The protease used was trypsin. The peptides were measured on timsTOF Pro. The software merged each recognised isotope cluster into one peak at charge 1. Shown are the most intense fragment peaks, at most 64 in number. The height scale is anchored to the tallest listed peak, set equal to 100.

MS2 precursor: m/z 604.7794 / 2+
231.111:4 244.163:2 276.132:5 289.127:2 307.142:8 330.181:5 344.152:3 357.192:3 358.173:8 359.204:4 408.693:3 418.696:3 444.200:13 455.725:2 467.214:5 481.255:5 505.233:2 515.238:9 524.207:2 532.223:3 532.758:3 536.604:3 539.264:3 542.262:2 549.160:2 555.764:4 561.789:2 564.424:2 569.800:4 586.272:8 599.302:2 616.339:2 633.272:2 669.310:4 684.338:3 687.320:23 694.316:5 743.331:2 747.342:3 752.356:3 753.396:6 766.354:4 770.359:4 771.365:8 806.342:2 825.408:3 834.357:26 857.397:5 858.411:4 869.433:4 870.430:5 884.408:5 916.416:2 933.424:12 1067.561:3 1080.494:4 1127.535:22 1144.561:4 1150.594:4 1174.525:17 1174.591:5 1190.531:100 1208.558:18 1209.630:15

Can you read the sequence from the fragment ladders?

The precursor m/z of 604.7794 at charge 2+ translates to a neutral mass of 1207.544 Da.

The y ladder begins at 19.018 (water plus a proton) and is read from the C-terminus:
y2 307.142: +288.124 = a gap that could be C(+57.02) + K
y3 444.200: +137.058 = H
y4 515.238: +71.038 = A
y5 586.272: +71.034 = A
y6 687.320: +101.048 = T
y7 834.357: +147.037 = M(+15.99)
y8 933.424: +99.067 = V
y9 1080.494: +147.070 = F
From the end of the y ladder to the whole peptide (MH+): 128.06 = Q

The b-ion series, read from the N-terminus, with a start of 1.007 (one proton):
b2 276.132: +275.125 = a gap that could be F + Q, or K + M(+15.99)
b 694.316: +418.184 = residues left unassigned

So far the sequence reads QFVM(+15.99)TAAH(288.124 Da), with masses in place of the unread parts.

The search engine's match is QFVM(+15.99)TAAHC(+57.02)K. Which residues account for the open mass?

C(+57.02)K accounts for the 288.124 gap (calc. 288.126).
Its calculated mass is 1207.548 Da, and the precursor gives 1207.544.

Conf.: very high, 99%
Annotation: 834.357 is y(7), 687.320 is y(6), 444.200 is y(3), 933.424 is y(8), 515.238 is y(4), 307.142 is y(2), 358.173 is b(3)-NH3, 586.272 is y(5), 694.316 is b(6), 884.408 is b(8)-H2O, 467.214 is y(8)++, 276.132 is b(2), 1080.494 is y(9), 770.359 is y(7)-CH4SO, 669.310 is y(6)-H2O, 357.192 is b(3)-H2O, 747.342 is b(7)-H2O